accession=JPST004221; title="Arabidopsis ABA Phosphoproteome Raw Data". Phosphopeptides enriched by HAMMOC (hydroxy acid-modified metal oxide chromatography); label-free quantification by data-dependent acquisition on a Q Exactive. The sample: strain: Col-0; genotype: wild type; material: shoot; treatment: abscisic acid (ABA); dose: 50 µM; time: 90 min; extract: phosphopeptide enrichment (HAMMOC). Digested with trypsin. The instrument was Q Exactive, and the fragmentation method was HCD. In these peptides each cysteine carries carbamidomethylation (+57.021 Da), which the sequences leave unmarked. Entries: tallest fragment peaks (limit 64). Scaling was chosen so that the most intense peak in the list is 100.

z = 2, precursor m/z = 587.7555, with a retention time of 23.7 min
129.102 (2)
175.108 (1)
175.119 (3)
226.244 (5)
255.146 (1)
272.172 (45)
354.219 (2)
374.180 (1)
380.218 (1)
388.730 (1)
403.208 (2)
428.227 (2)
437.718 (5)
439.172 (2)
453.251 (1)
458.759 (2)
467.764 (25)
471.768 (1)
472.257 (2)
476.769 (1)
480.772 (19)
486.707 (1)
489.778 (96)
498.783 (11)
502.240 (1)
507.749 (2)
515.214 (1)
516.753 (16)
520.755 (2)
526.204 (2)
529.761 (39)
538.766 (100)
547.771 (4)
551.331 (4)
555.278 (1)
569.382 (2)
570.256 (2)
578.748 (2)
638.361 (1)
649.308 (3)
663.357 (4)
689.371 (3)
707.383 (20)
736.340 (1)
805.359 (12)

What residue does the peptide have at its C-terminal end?
R, arginine.

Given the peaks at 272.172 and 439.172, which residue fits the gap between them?
The interval measures 167.000 and matches serine (S) with phosphorylation, residue mass 166.998.

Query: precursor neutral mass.
With 1.00728 as the proton mass, (m/z − 1.00728) × 2 = 1173.496 Da.

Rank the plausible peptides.
TTS(ph)RPIS(ph)PR, probability 98%

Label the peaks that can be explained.
175.11 = a2 | 175.12 = y1 | 255.15 = y2-NH3 | 272.17 = y2 | 354.22 = y6-H3PO4²⁺ | 403.21 = y6²⁺ | 428.23 = b4-H3PO4 | 437.72 = y7-H3PO4²⁺ | 439.17 = y3 | 486.71 = y7²⁺ | 526.20 = b4 | 538.77 = prec-H3PO4²⁺ | 551.33 = y5-H3PO4 | 578.75 = prec-H2O²⁺ | 638.36 = b6-H3PO4 | 649.31 = y5 | 736.34 = b6 | 805.36 = b7-H3PO4

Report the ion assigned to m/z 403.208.
It is y6²⁺ at m/z 403.208: the last 6 residues (RPISPR), charge 2+.

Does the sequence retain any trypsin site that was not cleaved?
It has none.

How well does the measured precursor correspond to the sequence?
Theoretical m/z 587.7545; mass error +1.7 ppm.